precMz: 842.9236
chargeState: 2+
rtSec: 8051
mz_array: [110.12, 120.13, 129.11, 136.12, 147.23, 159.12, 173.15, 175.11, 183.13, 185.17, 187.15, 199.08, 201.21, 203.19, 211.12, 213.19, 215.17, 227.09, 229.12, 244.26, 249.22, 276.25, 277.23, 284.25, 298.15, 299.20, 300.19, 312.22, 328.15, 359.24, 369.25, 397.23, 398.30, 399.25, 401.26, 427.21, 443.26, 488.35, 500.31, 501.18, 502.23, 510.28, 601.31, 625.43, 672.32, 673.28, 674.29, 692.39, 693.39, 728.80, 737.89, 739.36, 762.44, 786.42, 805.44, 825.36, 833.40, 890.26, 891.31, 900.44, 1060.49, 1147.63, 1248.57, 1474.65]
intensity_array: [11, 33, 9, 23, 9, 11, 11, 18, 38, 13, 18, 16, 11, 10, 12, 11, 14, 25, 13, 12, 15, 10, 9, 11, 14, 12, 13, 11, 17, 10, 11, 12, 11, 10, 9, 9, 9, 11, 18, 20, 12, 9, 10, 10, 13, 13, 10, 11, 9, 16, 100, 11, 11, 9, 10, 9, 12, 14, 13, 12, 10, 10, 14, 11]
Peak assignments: y1 175.11 | a2 183.13 | b2 211.12 | y2-NH3 229.12 | y3 359.24 | y4 488.35 | a5 510.28 | y5 601.31 | b6 625.43 | y6 672.32 | y13++ 737.89 | y8 or b8 900.44 | y9 1060.49 | y10 1147.63 | y11 1248.57 | y13 1474.65
Ranked matches: {"PIPETSC[Carbamidomethyl]DIALEIAR": 0.90}
Formula: C72H121N19O25S | Error: -10.4 ppm | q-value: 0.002 | Cleavage: one end was not made by the enzyme

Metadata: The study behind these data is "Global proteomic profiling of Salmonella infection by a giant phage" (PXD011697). The sample: organism: Salmonella enterica serovar Typhimurium; material: cells; medium: M9CA medium with glucose. Cleaved with trypsin. Acquired on Orbitrap Fusion Lumos. Fragments were measured at unit resolution, so match them within 0.5 m/z.